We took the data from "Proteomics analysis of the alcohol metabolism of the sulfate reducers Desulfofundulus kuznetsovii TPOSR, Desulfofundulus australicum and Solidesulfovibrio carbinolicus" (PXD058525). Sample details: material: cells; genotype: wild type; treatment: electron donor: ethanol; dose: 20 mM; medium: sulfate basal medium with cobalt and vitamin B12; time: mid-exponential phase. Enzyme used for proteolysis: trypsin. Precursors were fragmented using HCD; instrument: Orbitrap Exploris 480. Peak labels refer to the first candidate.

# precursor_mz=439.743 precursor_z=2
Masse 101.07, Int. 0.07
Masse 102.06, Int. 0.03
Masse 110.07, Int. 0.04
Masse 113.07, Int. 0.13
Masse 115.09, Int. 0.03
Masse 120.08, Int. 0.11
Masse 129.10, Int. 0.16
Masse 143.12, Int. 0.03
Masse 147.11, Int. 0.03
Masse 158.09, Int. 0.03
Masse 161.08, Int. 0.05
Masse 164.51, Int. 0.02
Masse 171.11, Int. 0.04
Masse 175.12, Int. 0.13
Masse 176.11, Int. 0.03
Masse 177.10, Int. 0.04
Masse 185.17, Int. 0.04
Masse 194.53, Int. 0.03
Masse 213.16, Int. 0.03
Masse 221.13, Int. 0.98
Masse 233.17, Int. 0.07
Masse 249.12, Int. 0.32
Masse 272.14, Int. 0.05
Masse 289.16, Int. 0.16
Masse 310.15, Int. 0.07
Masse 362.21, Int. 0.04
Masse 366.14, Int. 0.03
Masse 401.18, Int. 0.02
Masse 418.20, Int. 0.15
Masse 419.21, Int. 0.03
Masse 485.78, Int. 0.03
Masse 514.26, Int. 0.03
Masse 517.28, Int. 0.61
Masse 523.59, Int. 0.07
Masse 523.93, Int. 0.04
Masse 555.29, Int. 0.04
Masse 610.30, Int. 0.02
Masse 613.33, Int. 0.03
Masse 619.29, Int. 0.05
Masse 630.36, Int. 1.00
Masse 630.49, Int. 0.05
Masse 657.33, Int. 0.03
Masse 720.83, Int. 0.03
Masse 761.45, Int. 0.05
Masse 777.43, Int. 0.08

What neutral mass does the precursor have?
(m/z − 1.00728) × 2 = 877.471 Da.

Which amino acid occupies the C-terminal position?
Arginine (R).

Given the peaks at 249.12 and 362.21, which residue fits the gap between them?
The step is 113.09; leucine or isoleucine (L/I) has residue mass 113.08 and matches it.

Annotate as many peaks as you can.
175.12 = y1, 289.16 = y2, 418.20 = y3, 517.28 = y4, 630.36 = y5, 777.43 = y6, 249.12 = b2, 362.21 = b3, 158.09 = y1-NH3, 272.14 = y2-NH3, 401.18 = y3-NH3, 613.33 = y5-NH3, 221.13 = a2, 185.17 = int(IV-CO), 213.16 = int(IV), 102.06 = imm E, 120.08 = imm F

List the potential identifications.
TFIVENR
Reliability: high, 99%
Other contenders: none

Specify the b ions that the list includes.
b2 and b3.

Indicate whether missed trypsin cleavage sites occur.
It has none.

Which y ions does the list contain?
y1, y2, y3, y4, y5 and y6.

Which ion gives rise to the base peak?
At m/z 630.36 the ion is y5, which denotes the last 5 residues (IVENR), charge 1+.